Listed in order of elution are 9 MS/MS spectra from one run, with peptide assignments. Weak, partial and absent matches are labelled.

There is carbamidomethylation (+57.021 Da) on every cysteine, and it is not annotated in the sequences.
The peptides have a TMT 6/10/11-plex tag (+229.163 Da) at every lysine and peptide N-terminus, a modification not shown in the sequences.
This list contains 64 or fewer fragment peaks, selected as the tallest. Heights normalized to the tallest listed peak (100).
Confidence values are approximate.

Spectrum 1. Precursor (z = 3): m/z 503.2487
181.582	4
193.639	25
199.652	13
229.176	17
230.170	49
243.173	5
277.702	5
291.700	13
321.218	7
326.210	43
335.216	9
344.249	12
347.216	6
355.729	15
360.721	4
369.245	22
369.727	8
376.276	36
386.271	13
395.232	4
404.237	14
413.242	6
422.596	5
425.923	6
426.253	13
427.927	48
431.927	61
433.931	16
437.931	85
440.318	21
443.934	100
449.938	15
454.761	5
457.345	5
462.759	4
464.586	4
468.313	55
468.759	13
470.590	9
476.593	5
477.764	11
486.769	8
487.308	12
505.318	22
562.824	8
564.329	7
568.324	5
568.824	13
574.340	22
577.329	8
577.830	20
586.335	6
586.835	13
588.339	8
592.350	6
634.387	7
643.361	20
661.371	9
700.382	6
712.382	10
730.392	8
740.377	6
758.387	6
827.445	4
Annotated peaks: y1 +K = 376.276 | y2 +E = 505.318 | y3 +S = 592.350 | b1 +R = 386.271 | b1 2+ = 193.639 | b2 2+ +V = 243.173 | b3 2+ +P = 291.700 | y2-H2O = 487.308 | y3-H2O = 574.340 | y4-H3PO4 = 661.371 | b2-NH3 = 468.313 | b4-H3PO4 2+ = 326.210 | a2 = 457.345 | precursor-H3PO4 3+ = 470.590 | cleaved tag = 230.170
First choice: RVPS(ph)S(ph)SEK
Confidence: 0.50
Other possibilities: RVPS(ph)SS(ph)EK, 0.45
Too few site-determining ions to place the modification firmly.
From protein: Uncharacterized protein (PF3D7_0932000, C0H583) | Protein positions: 13-20 | Neutral mass: 1506.724 Da

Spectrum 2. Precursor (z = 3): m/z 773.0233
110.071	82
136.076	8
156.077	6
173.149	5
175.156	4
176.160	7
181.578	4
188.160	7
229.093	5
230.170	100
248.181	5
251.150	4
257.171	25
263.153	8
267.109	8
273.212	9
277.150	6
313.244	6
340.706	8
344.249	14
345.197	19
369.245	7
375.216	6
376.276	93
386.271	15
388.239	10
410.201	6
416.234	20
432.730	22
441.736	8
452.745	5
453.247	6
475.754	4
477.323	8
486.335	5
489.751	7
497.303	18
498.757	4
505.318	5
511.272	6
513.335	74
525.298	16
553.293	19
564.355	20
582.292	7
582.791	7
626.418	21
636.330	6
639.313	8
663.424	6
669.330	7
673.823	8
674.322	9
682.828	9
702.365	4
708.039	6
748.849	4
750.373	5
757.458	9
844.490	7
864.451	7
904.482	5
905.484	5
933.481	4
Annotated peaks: y1 +K = 376.276 | y2 +H = 513.335 | y2 2+ = 257.171 | y3 +I = 626.418 | y4 +M = 757.458 | b1 +R = 386.271 | b2-NH3 = 497.303 | b4-H3PO4 2+ = 340.706 | b6-H3PO4 2+ = 441.736 | b7-H3PO4 2+ = 498.757 | a2 = 486.335 | internal-NN = 229.093 | internal-IH = 251.150 | Imm-H = 110.071 | cleaved tag = 230.170
First choice: RQPS(ph)SDNANNS(ph)MIHK
Confidence: 0.55
Other possibilities: RQPS(ph)S(ph)DNANNSMIHK, 0.30; RQPSS(ph)DNANNS(ph)MIHK, 0.10
Too few site-determining ions to place the modification firmly.
From protein: Uncharacterized protein (PF3D7_1312800, Q8IEJ4) | Protein positions: 1478-1492 | Neutral mass: 2316.048 Da

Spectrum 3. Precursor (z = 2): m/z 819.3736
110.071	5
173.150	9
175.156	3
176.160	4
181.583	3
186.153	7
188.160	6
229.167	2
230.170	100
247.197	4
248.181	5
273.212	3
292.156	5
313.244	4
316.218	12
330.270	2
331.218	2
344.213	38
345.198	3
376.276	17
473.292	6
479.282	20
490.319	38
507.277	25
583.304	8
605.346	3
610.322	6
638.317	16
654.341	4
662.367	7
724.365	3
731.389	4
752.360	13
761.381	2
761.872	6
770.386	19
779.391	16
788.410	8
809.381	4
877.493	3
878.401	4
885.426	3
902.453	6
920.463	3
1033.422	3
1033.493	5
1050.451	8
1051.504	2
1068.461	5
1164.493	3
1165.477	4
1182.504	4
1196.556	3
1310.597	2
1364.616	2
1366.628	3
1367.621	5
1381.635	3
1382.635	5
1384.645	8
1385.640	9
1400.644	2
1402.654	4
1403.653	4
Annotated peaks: y1 +K = 376.276 | y2 +N = 490.319 | y3 +D = 605.346 | y4 +G = 662.367 | b1 +N = 344.213 | b2 +Y = 507.277 | b3 +M = 638.317 | b4 +N = 752.360 | b5 +G = 809.381 | y2-NH3 = 473.292 | y5-H3PO4 = 731.389 | y6-H3PO4 = 788.410 | y7-H3PO4 = 902.453 | y8-H3PO4 = 1033.493 | y9-H3PO4 = 1196.556 | b6-H3PO4 = 878.401 | b8-H3PO4 = 1050.451 | b9-H3PO4 = 1164.493 | a1 = 316.218 | a2 = 479.282 | a3 = 610.322 | a4 = 724.365 | precursor-H3PO4 2+ = 770.386 | cleaved tag = 230.170
First choice: NYMNGS(ph)GDNK
Confidence: 0.99
Modified residues: phosphorylation on S6 | Theoretical neutral mass: 1636.7322 Da | Mass error: +0.3 ppm | From protein: Serine/threonine-protein phosphatase (PF3D7_1018200, C6S3C9) | Neutral mass: 1636.733 Da

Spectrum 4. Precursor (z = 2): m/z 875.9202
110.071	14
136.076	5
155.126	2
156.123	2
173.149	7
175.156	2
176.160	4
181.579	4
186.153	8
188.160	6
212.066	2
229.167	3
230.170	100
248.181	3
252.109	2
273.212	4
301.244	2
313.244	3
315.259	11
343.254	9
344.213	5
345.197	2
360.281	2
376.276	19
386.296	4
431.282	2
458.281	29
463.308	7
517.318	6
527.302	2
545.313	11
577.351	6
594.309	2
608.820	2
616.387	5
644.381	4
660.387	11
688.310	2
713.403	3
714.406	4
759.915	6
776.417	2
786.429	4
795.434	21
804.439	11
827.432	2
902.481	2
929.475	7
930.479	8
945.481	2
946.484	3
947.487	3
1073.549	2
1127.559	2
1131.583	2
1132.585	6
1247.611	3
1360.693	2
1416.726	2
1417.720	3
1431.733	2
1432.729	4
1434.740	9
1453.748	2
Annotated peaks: y1 +K = 376.276 | y2 +S = 463.308 | y3 +N = 577.351 | b1 +L = 343.254 | b2 +D = 458.281 | b3 +S = 545.313 | b4 +V = 644.381 | y4-CH4SO = 660.387 | b3-H2O = 527.302 | b5-H3PO4 = 713.403 | b7-H3PO4 = 929.475 | a1 = 315.259 | a3 = 517.318 | a4 = 616.387 | cleaved tag = 230.170 | b7-H3PO4 M+1 = 930.479
First choice: LDSVS(ph)TDM(ox)NSK
Confidence: 0.70
Other possibilities: LDSVST(ph)DM(ox)NSK, 0.30
Too few site-determining ions to place the modification firmly.
From protein: AP2 domain transcription factor, putative (PF3D7_0613800, C6KSY0) | Protein positions: 809-819 | Neutral mass: 1749.826 Da

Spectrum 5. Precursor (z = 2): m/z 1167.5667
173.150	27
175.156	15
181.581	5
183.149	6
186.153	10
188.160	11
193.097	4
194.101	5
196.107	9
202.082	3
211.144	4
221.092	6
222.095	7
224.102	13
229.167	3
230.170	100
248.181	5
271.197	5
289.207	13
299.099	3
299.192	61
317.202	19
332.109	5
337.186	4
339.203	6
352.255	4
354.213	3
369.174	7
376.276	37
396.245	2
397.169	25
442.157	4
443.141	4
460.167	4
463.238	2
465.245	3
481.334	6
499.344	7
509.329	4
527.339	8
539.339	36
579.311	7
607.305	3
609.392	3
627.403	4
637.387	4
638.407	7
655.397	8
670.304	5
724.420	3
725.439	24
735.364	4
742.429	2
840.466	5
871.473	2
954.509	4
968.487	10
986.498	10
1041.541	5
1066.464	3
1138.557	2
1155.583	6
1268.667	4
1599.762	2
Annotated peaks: y1 +K = 376.276 | y2 +Y = 539.339 | y3 +V = 638.407 | y4 +S = 725.439 | y5 +D = 840.466 | y6 +N = 954.509 | y7 +S = 1041.541 | y8 +N = 1155.583 | y9 +I = 1268.667 | y12 +SED = 1599.762 | b1 +S(ph) = 397.169 | b3 +PL = 607.305 | b4 +Q = 735.364 | b7 +SED = 1066.464 | y8-NH3 = 1138.557 | b2-H3PO4 = 396.245 | b3-H3PO4 = 509.329 | b4-H3PO4 = 637.387 | b5-H3PO4 = 724.420 | b7-H3PO4 = 968.487 | a1 = 369.174 | a3 = 579.311 | internal-SED = 332.109 | internal-PLQ = 339.203 | internal-QSED = 460.167 | internal-PLQSED = 670.304 | cleaved tag = 230.170
First choice: S(ph)PLQSEDINSNDSVYK
Confidence: 0.99
Modified residues: phosphorylation on S1 | Theoretical neutral mass: 2333.1194 Da | Mass error: -0.2 ppm | From protein: Uncharacterized protein (PF3D7_1122400, Q8IIE2) | Protein positions: 104-119 | Neutral mass: 2333.119 Da

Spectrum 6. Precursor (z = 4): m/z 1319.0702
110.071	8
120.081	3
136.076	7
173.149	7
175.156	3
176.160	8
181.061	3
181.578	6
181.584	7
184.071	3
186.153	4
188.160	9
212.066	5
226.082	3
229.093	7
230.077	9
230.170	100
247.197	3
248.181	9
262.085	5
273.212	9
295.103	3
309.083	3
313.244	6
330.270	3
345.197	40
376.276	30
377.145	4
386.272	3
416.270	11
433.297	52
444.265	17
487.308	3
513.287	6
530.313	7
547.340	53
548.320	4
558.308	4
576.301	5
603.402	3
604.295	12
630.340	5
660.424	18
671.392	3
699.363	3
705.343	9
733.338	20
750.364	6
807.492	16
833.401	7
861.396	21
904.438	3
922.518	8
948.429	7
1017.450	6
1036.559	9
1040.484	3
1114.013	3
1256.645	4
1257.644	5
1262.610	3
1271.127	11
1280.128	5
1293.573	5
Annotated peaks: y1 +K = 376.276 | y2 +G = 433.297 | y3 +N = 547.340 | y4 +I = 660.424 | y5 +F = 807.492 | y6 +D = 922.518 | y7 +N = 1036.559 | y9 +GY = 1256.645 | b1 +D = 345.197 | b2 +V = 444.265 | b3 +C = 604.295 | b4 +E = 733.338 | b5 +Q = 861.396 | b6 +S = 948.429 | y3-NH3 = 530.313 | y11-H2O 2+ = 750.364 | b7-H3PO4 = 1017.450 | a2 = 416.270 | a3 = 576.301 | a4 = 705.343 | a5 = 833.401 | internal-NN = 229.093 | internal-ND = 230.077 | internal-NM(ox) = 262.085 | internal-NDF = 377.145 | internal-EK = 487.308 | Imm-H = 110.071 | Imm-F = 120.081 | Imm-Y = 136.076 | cleaved tag = 230.170 | y9 M+1 = 1257.644
First choice: DVCEQSS(ph)M(ox)HEKEENELNDNNVNDENNNM(ox)NGYNDFINGK
Confidence: 0.85
Modified residues: phosphorylation on S7, oxidation on M8 and oxidation on M28 | Theoretical neutral mass: 5272.2538 Da | Mass error: -0.4 ppm | From protein: Kelch domain-containing protein (PF3D7_1210600, Q8I5U3) | Protein positions: 40-77 | Neutral mass: 5272.252 Da

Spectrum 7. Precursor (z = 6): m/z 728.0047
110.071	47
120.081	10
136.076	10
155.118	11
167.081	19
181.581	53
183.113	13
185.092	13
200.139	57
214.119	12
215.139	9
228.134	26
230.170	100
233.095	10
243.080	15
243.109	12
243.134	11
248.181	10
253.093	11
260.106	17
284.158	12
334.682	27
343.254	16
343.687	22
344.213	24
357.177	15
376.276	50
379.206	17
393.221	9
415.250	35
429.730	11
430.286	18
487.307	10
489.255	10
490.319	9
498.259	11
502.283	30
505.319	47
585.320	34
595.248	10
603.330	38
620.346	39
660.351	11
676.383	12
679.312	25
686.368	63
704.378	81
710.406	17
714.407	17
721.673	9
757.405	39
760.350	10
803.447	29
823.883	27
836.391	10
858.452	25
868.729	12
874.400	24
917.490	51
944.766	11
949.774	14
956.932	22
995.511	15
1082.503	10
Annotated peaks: y1 +K = 376.276 | y2 +E = 505.319 | y3 +D = 620.346 | y4 +H = 757.405 | y4 2+ = 379.206 | y5 +T = 858.452 | y5 2+ = 429.730 | y6 +H = 995.511 | y6 2+ = 498.259 | b1 +N = 344.213 | b2 +A = 415.250 | b3 +S = 502.283 | b4 +T = 603.330 | b5 +T = 704.378 | b6 +V = 803.447 | b7 +N = 917.490 | y2-H2O = 487.307 | y6-H2O 2+ = 489.255 | y12-H3PO4 2+ = 823.883 | y14-H3PO4 2+ = 956.932 | b4-H2O = 585.320 | b5-H2O = 686.368 | a5 = 676.383 | internal-NI-CO = 200.139 | internal-VN = 214.119 | internal-IE-CO = 215.139 | internal-NI = 228.134 | internal-QN = 243.109 | internal-IE = 243.134 | internal-DH = 253.093 | internal-MQ = 260.106 | internal-NIE = 357.177 | Imm-H = 110.071 | cleaved tag = 230.170
First choice: NASTTVNIEMQNIDNIDHIHEHS(ph)CEGVHTHDEK
Confidence: 0.90
Modified residues: phosphorylation on S23 | Theoretical neutral mass: 4361.9837 Da | Mass error: +0.2 ppm | From protein: Zinc transporter ZIP1 (ZIP1, C6KST8) | Protein positions: 142-174 | Neutral mass: 4361.985 Da

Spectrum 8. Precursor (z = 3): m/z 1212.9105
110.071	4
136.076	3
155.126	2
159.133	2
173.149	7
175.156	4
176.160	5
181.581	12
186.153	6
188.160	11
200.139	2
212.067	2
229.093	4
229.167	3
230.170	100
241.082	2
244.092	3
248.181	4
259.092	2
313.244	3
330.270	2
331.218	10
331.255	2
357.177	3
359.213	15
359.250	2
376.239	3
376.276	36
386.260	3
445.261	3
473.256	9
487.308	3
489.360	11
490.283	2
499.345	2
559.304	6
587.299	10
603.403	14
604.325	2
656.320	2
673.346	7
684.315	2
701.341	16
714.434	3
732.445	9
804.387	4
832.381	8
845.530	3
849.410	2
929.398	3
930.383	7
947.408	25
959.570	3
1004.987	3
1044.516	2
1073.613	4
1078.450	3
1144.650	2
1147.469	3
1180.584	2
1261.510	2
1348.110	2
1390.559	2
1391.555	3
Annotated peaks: y1 +K = 376.276 | y2 +I = 489.360 | y3 +N = 603.403 | y4 +E = 732.445 | y5 +I = 845.530 | y6 +N = 959.570 | y7 +N = 1073.613 | y8 +A = 1144.650 | b1 +E = 359.213 | b2 +N = 473.256 | b3 +N = 587.299 | b4 +N = 701.341 | b5 +M = 832.381 | b6 +D = 947.408 | b7 +M = 1078.450 | y1-NH3 = 359.250 | y4-H2O = 714.434 | b4-NH3 = 684.315 | b6-H2O = 929.398 | b6-NH3 = 930.383 | b8-H3PO4 = 1147.469 | b9-H3PO4 = 1261.510 | b10-H3PO4 = 1390.559 | a1 = 331.218 | a2 = 445.261 | a3 = 559.304 | a4 = 673.346 | a5 = 804.387 | internal-NN = 229.093 | internal-EE-H2O = 241.082 | internal-NE = 244.092 | internal-EE = 259.092 | internal-NIE = 357.177 | internal-KE = 487.308 | cleaved tag = 230.170 | b10-H3PO4 M+1 = 1391.555
First choice: ENNNMDMS(ph)NEFIKEEEANNIENIK
Confidence: 0.99
Modified residues: phosphorylation on S8 | Theoretical neutral mass: 3635.7093 Da | Mass error: +0.1 ppm | From protein: Inhibitor of growth protein N-terminal histone-binding domain-containing protein (PF3D7_1017600, Q8IJM3) | Protein positions: 127-150 | Neutral mass: 3635.710 Da

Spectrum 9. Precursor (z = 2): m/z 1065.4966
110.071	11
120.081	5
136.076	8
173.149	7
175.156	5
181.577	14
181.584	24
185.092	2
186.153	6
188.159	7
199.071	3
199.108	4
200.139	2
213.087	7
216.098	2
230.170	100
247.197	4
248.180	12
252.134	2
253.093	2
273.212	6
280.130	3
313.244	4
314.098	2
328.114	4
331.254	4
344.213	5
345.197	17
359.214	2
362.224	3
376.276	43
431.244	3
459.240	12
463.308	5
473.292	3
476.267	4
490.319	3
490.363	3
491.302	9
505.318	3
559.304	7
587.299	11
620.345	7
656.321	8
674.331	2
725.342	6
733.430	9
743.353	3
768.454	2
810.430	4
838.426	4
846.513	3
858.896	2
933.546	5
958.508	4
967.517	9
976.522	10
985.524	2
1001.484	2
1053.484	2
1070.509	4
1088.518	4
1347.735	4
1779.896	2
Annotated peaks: y1 +K = 376.276 | y2 +D = 491.302 | y3 +E = 620.345 | y4 +L = 733.430 | y5 +I = 846.513 | y6 +S = 933.546 | b1 +D = 345.197 | b2 +N = 459.240 | b3 +Q = 587.299 | b4 +S = 674.331 | y2-H2O = 473.292 | b4-H2O = 656.321 | b5-H3PO4 = 743.353 | a2 = 431.244 | a3 = 559.304 | Imm-Y = 136.076 | cleaved tag = 230.170
First choice: DNQSS(ph)LY(ph)SILEDK
Confidence: 0.90
Other possibilities: DNQS(ph)SLY(ph)SILEDK, 0.05
Too few site-determining ions to place the modification firmly.
Modified residues: phosphorylation on S5 and phosphorylation on Y7 | Theoretical neutral mass: 2128.9736 Da | Mass error: +2.3 ppm | From protein: Rad21/Rec8-like protein N-terminal domain-containing protein (PF3D7_1440100, Q8IL69) | Protein positions: 905-917 | Neutral mass: 2128.979 Da

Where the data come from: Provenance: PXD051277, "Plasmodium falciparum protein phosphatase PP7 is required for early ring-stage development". Sample organism: Plasmodium falciparum 3D7. The sample: strain: 3D7 DiCre PP7-HA:loxP; material: schizonts (saponin-lysed parasite pellet); medium: RPMI 1640 with Albumax II in human erythrocytes; extract: SMOAC phosphopeptide enrichment, basic reversed-phase fractionation; tmt channels: vehicle (DMSO) vs rapamycin-induced PP7 disruption, 5 each; fraction: fraction 4. Protein cleavage by trypsin. Acquisition: HCD on Orbitrap Eclipse.